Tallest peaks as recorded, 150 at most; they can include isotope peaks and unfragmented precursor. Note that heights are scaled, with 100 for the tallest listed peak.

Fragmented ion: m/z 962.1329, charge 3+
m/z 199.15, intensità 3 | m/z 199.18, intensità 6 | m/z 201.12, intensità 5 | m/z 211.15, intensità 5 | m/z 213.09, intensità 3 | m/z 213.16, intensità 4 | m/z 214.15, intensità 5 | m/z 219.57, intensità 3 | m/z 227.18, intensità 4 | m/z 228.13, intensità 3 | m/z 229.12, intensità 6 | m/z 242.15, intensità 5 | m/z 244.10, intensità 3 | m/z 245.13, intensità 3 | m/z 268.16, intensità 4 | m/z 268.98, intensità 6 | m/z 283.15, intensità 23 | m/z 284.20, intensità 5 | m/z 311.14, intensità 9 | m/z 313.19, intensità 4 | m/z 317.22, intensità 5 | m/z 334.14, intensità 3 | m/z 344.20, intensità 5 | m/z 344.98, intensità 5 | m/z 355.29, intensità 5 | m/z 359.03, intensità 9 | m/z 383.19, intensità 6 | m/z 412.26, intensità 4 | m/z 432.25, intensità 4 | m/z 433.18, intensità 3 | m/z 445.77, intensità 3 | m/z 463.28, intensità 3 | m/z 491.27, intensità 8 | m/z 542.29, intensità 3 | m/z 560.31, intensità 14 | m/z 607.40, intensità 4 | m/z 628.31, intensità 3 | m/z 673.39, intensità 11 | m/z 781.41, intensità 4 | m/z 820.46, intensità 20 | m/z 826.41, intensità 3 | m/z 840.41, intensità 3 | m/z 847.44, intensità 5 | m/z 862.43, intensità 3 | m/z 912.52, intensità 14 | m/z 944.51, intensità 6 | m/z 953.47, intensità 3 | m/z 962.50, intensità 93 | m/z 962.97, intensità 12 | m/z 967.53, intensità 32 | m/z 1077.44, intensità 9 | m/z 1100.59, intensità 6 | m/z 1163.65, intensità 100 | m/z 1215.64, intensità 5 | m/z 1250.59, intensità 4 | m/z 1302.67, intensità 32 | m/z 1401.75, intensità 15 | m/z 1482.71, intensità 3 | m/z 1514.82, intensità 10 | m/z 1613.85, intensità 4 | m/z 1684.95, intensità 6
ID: FYTSEGNYDLVGNNFPVFFIQDGIK - 90%
PTMs: none
Molecular formula: C136H190N30O40
Theoretical neutral mass: 2883.3756 Da
Backbone bonds with an ion: 9 of 24
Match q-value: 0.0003
From protein: Catalase (katE, A0ABY3ZCM1)
Residues: 131-155
Organism: Streptomyces rimosus
Order not shown by the fragments: F1-Y2, T3-D9, L10-F15, P16-V17, G23-K25
Fragment matches:
* 201.12 = internal-DL-CO
* 213.16 = internal-LV
* 214.15 = internal-IQ-CO
* 229.12 = internal-DL
* 242.15 = internal-IQ
* 244.10 = internal-QD
* 245.13 = internal-FP
* 283.15 = a2+
* 311.14 = b2+
* 317.22 = y3+
* 344.20 = internal-FPV
* 432.25 = y4+
* 433.18 = internal-GNNF
* 491.27 = internal-FPVF
* 542.29 = y5-H2O+
* 560.31 = y5+
* 673.39 = y6+
* 820.46 = y7+
* 967.53 = y8+
* 1077.44 = b9+
* 1163.65 = y10+

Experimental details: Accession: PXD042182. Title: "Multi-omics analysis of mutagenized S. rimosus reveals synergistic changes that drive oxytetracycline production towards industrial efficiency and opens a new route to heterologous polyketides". Sample organism: Streptomyces rimosus subsp. rimosus. Experimental condition: material: cells. Proteins were proteolysed with trypsin. The mass spectrometer was Q Exactive HF. Multiply charged fragments may be listed at their singly charged m/z, since the data were charge-deconvoluted.